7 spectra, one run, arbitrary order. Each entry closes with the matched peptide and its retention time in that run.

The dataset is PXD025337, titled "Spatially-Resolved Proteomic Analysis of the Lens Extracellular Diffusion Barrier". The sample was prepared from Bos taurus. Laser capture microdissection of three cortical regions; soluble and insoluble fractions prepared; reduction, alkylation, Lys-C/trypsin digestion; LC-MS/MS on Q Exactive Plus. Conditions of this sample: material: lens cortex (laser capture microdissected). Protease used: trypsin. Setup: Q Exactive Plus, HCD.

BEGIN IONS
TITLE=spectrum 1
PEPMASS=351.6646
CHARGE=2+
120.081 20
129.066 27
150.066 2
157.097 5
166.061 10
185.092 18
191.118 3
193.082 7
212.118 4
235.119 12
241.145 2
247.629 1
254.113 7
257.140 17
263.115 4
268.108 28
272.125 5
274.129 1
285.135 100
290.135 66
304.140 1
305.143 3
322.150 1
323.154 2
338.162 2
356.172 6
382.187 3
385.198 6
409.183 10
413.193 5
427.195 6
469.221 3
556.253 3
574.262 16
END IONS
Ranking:
1) GAFHPSS 99%
Interpreted peaks: 193.082 [y2], 290.135 [y3], 427.195 [y4], 574.262 [y5], 323.154 [y6 2+], 129.066 [b2], 413.193 [b4], 272.125 [y3-H2O], 409.183 [y4-H2O], 556.253 [y5-H2O], 385.198 [a4], 157.097 [internal PS-CO], 185.092 [internal PS], 235.119 [internal HP], 257.140 [internal FH-CO], 285.135 [internal FH], 304.140 [internal HPS-H2O], 322.150 [internal HPS], 356.172 [internal AFH], 382.187 [internal FHP], 469.221 [internal FHPS], 120.081 [immonium F]
RT: 16.5 min

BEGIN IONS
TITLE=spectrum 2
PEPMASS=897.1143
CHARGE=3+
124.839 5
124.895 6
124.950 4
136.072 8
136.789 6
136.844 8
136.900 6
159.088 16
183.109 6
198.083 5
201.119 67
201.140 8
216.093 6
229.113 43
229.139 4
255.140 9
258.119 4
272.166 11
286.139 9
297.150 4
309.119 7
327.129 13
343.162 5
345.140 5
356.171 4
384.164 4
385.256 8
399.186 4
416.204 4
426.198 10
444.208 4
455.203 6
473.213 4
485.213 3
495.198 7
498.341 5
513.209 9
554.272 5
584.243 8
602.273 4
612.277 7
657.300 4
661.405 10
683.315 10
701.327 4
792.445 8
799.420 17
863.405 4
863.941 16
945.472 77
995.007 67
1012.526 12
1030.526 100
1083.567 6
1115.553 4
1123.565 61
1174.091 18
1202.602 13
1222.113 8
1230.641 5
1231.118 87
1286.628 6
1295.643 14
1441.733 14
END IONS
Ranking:
1) VEGGTWAVYERPNFAGYMYILPR 99%
Interpreted peaks: 385.256 [y3], 498.341 [y4], 661.405 [y5], 792.445 [y6], 1012.526 [y8], 1083.567 [y9], 1230.641 [y10], 1441.733 [y12], 799.420 [y13 2+], 863.941 [y14 2+], 945.472 [y15 2+], 995.007 [y16 2+], 1030.526 [y17 2+], 1123.565 [y18 2+], 1174.091 [y19 2+], 1202.602 [y20 2+], 1231.118 [y21 2+], 1295.643 [y22 2+], 286.139 [b3], 343.162 [b4], 444.208 [b5], 701.327 [b7], 1222.113 [y21-H2O 2+], 1286.628 [y22-H2O 2+], 426.198 [b5-H2O], 612.277 [b6-H2O], 683.315 [b7-H2O], 345.140 [internal EGGT]
RT: 57.3 min

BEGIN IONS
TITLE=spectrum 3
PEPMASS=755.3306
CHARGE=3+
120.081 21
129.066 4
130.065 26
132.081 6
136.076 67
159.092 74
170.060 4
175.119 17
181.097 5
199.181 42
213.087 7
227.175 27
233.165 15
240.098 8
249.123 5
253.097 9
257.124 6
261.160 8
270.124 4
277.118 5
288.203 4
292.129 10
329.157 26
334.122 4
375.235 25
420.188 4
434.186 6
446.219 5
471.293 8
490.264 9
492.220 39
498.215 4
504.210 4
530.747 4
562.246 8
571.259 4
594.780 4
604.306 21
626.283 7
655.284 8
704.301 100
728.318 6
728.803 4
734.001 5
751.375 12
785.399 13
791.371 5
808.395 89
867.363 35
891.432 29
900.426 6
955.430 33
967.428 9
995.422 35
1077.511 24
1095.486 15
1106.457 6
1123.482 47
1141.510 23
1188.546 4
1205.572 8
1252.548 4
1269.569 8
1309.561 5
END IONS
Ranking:
1) RGDYPDYQQWM(ox)GFNDSIR 99%
Interpreted peaks: 175.119 [y1], 288.203 [y2], 375.235 [y3], 490.264 [y4], 604.306 [y5], 751.375 [y6], 808.395 [y7], 955.430 [y8], 1141.510 [y9], 571.259 [y9 2+], 1269.569 [y10], 329.157 [b3], 492.220 [b4], 704.301 [b6], 867.363 [b7], 434.186 [b7 2+], 995.422 [b8], 498.215 [b8 2+], 1123.482 [b9], 562.246 [b9 2+], 1309.561 [b10], 655.284 [b10 2+], 728.803 [b11 2+], 791.371 [y7-NH3], 891.432 [y8-CH4SO], 1077.511 [y9-CH4SO], 1205.572 [y10-CH4SO], 1252.548 [y10-NH3], 626.283 [y10-H2O 2+], 1106.457 [b9-NH3], 967.428 [a8], 1095.486 [a9], 734.001 [precursor-CH4SO 3+], 213.087 [internal PD], 257.124 [internal QQ], 292.129 [internal YQ], 334.122 [internal WM(ox)], 420.188 [internal YQQ], 504.210 [internal PDYQ], 120.081 [immonium F], 136.076 [immonium Y], 159.092 [immonium W]
RT: 42.9 min

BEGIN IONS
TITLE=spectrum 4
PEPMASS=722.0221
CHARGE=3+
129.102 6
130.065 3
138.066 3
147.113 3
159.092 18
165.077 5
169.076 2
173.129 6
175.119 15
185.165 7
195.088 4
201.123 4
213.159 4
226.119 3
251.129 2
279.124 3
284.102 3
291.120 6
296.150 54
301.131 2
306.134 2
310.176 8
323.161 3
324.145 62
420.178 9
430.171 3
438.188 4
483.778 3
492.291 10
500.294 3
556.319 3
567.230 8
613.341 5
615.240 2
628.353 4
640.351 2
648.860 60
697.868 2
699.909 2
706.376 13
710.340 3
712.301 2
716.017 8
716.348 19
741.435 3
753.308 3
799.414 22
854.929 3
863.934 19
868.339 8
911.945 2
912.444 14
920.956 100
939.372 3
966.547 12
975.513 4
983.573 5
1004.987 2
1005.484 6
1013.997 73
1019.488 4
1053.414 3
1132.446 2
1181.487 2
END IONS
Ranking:
1) HWNEWDANQPQLQSVRR 99%
Interpreted peaks: 175.119 [y1], 983.573 [y8], 492.291 [y8 2+], 556.319 [y9 2+], 613.341 [y10 2+], 648.860 [y11 2+], 706.376 [y12 2+], 799.414 [y13 2+], 863.934 [y14 2+], 920.956 [y15 2+], 1013.997 [y16 2+], 324.145 [b2], 438.188 [b3], 567.230 [b4], 753.308 [b5], 868.339 [b6], 939.372 [b7], 1053.414 [b8], 500.294 [y4-NH3], 628.353 [y5-NH3], 741.435 [y6-NH3], 966.547 [y8-NH3], 483.778 [y8-NH3 2+], 640.351 [y11-NH3 2+], 854.929 [y14-H2O 2+], 911.945 [y15-H2O 2+], 912.444 [y15-NH3 2+], 1004.987 [y16-H2O 2+], 1005.484 [y16-NH3 2+], 306.134 [b2-H2O], 420.178 [b3-H2O], 296.150 [a2], 716.017 [precursor-H2O 3+], 716.348 [precursor-NH3 3+], 226.119 [internal QP], 301.131 [internal WN], 430.171 [internal WNE], 159.092 [immonium W]
RT: 34.0 min

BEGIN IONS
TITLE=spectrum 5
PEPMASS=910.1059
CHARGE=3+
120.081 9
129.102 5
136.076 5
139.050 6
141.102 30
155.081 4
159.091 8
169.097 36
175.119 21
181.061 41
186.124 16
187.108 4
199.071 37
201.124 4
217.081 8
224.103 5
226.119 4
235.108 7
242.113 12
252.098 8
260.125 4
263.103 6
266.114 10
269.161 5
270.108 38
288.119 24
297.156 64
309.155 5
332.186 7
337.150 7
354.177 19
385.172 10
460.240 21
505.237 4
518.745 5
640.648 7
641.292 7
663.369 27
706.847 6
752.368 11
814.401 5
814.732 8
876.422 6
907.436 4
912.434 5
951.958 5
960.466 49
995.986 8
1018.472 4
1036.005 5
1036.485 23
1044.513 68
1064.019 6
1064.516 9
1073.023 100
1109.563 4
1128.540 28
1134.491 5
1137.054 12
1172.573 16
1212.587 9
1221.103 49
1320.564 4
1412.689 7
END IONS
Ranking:
1) (ac)-SSAPAQGPAPASLTLWDEEDFQGRR 99%
Interpreted peaks: 175.119 [y1], 663.369 [y5], 332.186 [y5 2+], 907.436 [y7], 1036.485 [y8], 518.745 [y8 2+], 876.422 [y14 2+], 960.466 [y16 2+], 995.986 [y17 2+], 1044.513 [y18 2+], 1073.023 [y19 2+], 1137.054 [y20 2+], 1172.573 [y21 2+], 1221.103 [y22 2+], 814.401 [y22 3+], 217.081 [b2], 288.119 [b3], 385.172 [b4], 641.292 [b7], 1018.472 [y8-H2O], 1134.491 [y9-NH3], 1320.564 [y10-NH3], 951.958 [y16-NH3 2+], 1036.005 [y18-NH3 2+], 1064.019 [y19-H2O 2+], 1128.540 [y20-NH3 2+], 1212.587 [y22-NH3 2+], 199.071 [b2-H2O], 270.108 [b3-H2O], 260.125 [a3], 141.102 [internal AP-CO], 155.081 [internal GP], 169.097 [internal AP], 201.124 [internal SL], 226.119 [internal GPA], 235.108 [internal DF-CO], 263.103 [internal DF], 297.156 [internal PAQ], 354.177 [internal PAQG], 120.081 [immonium F], 159.091 [immonium W], 814.732 [y22 3+ M+1], 1064.516 [y19-H2O 2+ M+1]
RT: 49.9 min

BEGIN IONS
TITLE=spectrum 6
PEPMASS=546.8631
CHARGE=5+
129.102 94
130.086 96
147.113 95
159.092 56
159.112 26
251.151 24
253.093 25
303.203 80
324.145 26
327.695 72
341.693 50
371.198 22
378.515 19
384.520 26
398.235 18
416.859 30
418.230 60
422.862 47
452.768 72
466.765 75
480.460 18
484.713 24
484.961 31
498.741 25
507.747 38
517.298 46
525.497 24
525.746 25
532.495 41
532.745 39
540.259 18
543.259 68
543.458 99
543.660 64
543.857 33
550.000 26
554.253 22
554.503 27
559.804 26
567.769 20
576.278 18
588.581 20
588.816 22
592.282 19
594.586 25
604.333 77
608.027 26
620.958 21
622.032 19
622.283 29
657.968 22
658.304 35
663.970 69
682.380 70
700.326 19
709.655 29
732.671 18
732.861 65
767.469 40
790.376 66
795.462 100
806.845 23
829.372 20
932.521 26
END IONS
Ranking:
1) LRQFHLHWGSSDDHGSEHSVDGVK 99%
Interpreted peaks: 147.113 [y1], 303.203 [y3], 418.230 [y4], 517.298 [y5], 604.333 [y6], 371.198 [y7 2+], 507.747 [y10 2+], 576.278 [y11 2+], 384.520 [y11 3+], 422.862 [y12 3+], 806.845 [y16 2+], 682.380 [b5], 341.693 [b5 2+], 795.462 [b6], 398.235 [b6 2+], 932.521 [b7], 466.765 [b7 2+], 559.804 [b8 2+], 732.861 [b12 2+], 790.376 [b13 2+], 620.958 [b16 3+], 663.970 [b17 3+], 709.655 [b18 3+], 129.102 [y1-H2O], 130.086 [y1-NH3], 498.741 [y10-H2O 2+], 767.469 [a6], 543.259 [precursor-H2O 5+], 543.458 [precursor-NH3 5+], 251.151 [internal HL], 253.093 [internal DH], 324.145 [internal HW], 159.092 [immonium W], 543.660 [precursor-NH3 5+ M+1], 543.857 [precursor-NH3 5+ M+2]
RT: 32.5 min

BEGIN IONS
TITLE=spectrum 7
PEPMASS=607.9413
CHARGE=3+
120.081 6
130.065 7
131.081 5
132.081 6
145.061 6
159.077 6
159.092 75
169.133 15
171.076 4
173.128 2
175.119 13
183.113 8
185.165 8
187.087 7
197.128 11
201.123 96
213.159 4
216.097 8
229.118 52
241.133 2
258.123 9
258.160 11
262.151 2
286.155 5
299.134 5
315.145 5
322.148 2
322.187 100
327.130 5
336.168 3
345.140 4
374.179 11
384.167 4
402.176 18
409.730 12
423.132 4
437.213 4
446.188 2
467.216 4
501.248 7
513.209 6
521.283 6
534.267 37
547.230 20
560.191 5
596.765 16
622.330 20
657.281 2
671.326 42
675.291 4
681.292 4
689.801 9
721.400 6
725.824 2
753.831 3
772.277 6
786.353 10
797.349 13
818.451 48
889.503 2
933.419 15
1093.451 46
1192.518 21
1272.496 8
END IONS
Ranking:
1) VESGAWVC(cam)FDHPDFR 99%
Interpreted peaks: 175.119 [y1], 322.187 [y2], 437.213 [y3], 534.267 [y4], 671.326 [y5], 336.168 [y5 2+], 786.353 [y6], 933.419 [y7], 467.216 [y7 2+], 1093.451 [y8], 547.230 [y8 2+], 1192.518 [y9], 596.765 [y9 2+], 689.801 [y10 2+], 753.831 [y12 2+], 797.349 [y13 2+], 229.118 [b2], 681.292 [y10-NH3 2+], 201.123 [a2], 145.061 [internal SG], 216.097 [internal SGA], 258.123 [internal AW], 258.160 [internal WV-CO], 286.155 [internal WV], 315.145 [internal GAW], 345.140 [internal ESGA], 402.176 [internal SGAW], 423.132 [internal C(cam)FD], 446.188 [internal WVC(cam)], 560.191 [internal C(cam)FDH], 120.081 [immonium F], 159.092 [immonium W]
Further peaks fit a co-eluting peptide: SATQSAEITIPVTFQAR, 3+, precursor 607.32. Ions: 159.077 [b2], 521.283 [y4], 622.330 [y5], 675.291 [b7], 721.400 [y6], 818.451 [y7]
RT: 45.5 min